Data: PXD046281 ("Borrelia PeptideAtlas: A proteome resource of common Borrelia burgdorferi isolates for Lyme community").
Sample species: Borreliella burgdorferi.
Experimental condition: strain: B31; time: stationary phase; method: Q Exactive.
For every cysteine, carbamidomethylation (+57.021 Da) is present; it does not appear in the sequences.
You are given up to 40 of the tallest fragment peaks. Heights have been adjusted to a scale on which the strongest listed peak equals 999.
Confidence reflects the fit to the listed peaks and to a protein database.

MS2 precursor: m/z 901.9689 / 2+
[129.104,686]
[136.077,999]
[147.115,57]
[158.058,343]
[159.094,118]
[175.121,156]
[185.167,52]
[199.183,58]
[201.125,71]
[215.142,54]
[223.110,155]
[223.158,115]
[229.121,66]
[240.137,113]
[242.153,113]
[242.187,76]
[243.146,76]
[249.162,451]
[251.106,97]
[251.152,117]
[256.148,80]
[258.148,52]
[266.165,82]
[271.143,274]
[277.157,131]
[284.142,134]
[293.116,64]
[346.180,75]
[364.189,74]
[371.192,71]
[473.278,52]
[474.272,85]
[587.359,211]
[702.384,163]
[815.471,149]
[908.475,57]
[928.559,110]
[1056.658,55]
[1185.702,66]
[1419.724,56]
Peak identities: no assignments
Peptide matches: no reliable match
Observed mass: 1801.923 Da